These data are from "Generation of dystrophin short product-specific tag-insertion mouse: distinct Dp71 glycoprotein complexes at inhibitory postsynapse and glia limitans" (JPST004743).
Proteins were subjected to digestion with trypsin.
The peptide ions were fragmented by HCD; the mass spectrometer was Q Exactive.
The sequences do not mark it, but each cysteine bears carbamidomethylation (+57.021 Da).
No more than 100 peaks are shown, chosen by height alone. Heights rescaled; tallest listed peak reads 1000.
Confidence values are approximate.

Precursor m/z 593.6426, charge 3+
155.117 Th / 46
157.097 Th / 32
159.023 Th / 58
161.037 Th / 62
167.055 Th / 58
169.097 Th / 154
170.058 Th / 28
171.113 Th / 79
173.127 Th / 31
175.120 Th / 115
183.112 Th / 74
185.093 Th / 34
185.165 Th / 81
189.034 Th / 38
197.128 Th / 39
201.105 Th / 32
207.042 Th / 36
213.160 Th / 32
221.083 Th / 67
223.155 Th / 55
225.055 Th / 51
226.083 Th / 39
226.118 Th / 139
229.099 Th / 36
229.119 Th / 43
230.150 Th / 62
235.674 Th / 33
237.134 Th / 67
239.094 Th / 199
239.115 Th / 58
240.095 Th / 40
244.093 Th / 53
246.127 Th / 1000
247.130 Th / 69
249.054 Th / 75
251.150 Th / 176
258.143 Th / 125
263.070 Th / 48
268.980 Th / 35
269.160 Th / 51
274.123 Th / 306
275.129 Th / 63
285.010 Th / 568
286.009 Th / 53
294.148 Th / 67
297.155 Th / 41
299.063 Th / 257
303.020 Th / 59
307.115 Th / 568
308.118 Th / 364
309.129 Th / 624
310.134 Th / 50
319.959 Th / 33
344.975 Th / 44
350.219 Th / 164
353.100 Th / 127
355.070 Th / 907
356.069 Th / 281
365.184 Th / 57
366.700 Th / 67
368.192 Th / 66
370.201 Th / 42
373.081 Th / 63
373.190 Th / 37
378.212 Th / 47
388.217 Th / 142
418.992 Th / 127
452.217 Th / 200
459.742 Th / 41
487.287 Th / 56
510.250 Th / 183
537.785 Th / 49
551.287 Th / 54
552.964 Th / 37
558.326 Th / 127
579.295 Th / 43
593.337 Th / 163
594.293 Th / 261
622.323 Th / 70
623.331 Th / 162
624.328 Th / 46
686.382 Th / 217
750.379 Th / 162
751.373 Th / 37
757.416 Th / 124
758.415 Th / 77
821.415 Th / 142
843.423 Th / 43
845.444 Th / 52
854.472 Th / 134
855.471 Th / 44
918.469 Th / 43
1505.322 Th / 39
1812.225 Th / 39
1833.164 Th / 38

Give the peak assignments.
294.148 (y(2)) | 365.184 (y(3)) | 452.217 (y(4)) | 551.287 (y(5)) | 622.323 (y(6)) | 750.379 (y(8)) | 821.415 (y(9)) | 918.469 (y(10)) | 459.742 (y(10)^2) | 274.123 (b(2)) | 373.190 (b(3)) | 510.250 (b(4)) | 623.331 (b(5)) | 579.295 (b(11)^2) | 230.150 (y(2)-64) | 388.217 (y(4)-64) | 487.287 (y(5)-64) | 558.326 (y(6)-64) | 686.382 (y(8)-64) | 757.416 (y(9)-64) | 854.472 (y(10)-64) | 843.423 (b(7)-18) | 246.127 (a(2)) | 226.118 (PAG internal) | 258.143 (AVS internal) | 297.155 (PAGA internal) | 350.219 (IVH internal) | 368.192 (PAGAA internal) | 247.130 (a(2) isotope) | 758.415 (y(9)-64 isotope) | 855.471 (y(10)-64 isotope)

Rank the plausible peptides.
1) CIVHIHTPAGAAVSAM[Oxidation]K (confidence 0.99)

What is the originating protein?
Alpha-adducin (Add1, Q9QYC0), residues 236 to 252.

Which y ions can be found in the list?
y2, y3, y4, y5, y6, y8, y9 and y10.